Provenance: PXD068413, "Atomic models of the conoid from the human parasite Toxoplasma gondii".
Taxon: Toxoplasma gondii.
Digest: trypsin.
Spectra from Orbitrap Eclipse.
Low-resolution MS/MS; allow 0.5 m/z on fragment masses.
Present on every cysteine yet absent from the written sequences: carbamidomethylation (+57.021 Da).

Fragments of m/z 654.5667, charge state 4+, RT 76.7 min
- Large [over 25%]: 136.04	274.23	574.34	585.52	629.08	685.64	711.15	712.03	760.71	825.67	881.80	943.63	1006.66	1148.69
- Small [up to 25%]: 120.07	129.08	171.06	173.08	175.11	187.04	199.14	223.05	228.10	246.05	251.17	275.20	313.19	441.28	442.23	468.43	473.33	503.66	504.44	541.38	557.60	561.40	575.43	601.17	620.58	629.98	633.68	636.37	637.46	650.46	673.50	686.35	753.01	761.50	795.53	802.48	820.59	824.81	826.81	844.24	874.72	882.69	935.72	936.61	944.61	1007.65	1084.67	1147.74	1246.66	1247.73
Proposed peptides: {"FKDYNEGGDGYLSYADFVTGIKR": "very high"}
Chemical formula: C119H171N29O38; Mass error: +1.4 ppm; Matched intensity: 39%; Cleavages seen: 12 of 22; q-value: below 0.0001; Source protein: Serine/threonine-protein phosphatase (TGME49_251850, S8GAA8); Location: 815-837; Species: Toxoplasma gondii; Neutral mass: 2614.238 Da; Residues the ladder does not order: F1-G7, G8-D9, G10-Y11, G20-K22
Interpreted peaks: imm(F) 120.07 | imm(Y) 136.04 | y1 175.11 | y8 2+ 468.43 | y4 473.33 | y5 574.34 | y5 M+1 575.43 | y10 2+ 585.52 | y11 2+ 629.08 | y6 673.50 | y12 2+ 685.64 | y14 2+ 795.53 | y7-H2O 802.48 | y7 820.59 | y16 2+ 881.80 | y8 935.72 | y8 M+1 936.61 | y9 1006.66 | y9 M+1 1007.65 | b11 1246.66 | b11 M+1 1247.73